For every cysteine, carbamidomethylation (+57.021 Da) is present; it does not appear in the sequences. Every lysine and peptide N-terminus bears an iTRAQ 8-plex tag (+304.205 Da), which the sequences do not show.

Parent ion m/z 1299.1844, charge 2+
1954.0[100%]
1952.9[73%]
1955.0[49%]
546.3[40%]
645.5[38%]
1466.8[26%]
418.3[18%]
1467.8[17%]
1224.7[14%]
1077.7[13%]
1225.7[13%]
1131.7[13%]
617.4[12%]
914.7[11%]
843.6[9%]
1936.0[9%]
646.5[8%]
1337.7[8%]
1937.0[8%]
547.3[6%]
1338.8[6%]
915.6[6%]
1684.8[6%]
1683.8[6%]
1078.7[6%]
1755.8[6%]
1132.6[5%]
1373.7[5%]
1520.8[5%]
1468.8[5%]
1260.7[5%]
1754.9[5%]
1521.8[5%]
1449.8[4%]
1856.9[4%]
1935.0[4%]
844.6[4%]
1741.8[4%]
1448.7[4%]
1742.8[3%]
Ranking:
- IQVPNCDEIFYAGTGNLLLR [99%]
Molecular formula: C109[13C]7H185N30[15N]O34S
Share of listed intensity explained: 90%
Bond coverage: 10 of 19
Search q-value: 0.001
Protein match: Coatomer subunit alpha (Copa, G3V6T1)
Residues: 451-470
What each peak is: 418.3 (b1) | 546.3 (b2) | 547.3 (b2 iso1) | 617.4 (a3) | 645.5 (b3) | 646.5 (b3 iso1) | 843.6 (y8) | 844.6 (y8 iso1) | 914.7 (y9) | 915.6 (y9 iso1) | 1077.7 (y10) | 1078.7 (y10 iso1) | 1131.7 (b7) | 1132.6 (b7 iso1) | 1224.7 (y11) | 1225.7 (y11 iso1) | 1260.7 (b8) | 1337.7 (y12) | 1338.8 (y12 iso1) | 1373.7 (b9) | 1448.7 (y13-H2O) | 1449.8 (y13-NH3) | 1466.8 (y13) | 1467.8 (y13 iso1) | 1520.8 (b10) | 1521.8 (b10 iso1) | 1683.8 (b11) | 1684.8 (b11 iso1) | 1741.8 (y15) | 1742.8 (y15 iso1) | 1754.9 (b12) | 1755.8 (b12 iso1) | 1935.0 (y17-H2O) | 1936.0 (y17-NH3) | 1937.0 (y17-NH3 iso1) | 1952.9 (y17) | 1954.0 (y17 iso1)

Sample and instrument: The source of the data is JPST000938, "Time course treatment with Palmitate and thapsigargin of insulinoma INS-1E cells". The sample comes from Rattus rattus. Sample conditions: material: INS-1E insulinoma cells; strain: INS-1E. Peptides were generated by digestion with trypsin. Instrument = LTQ Orbitrap Velos; fragmentation = CID. MS2 resolution: low (0.5 m/z tolerance).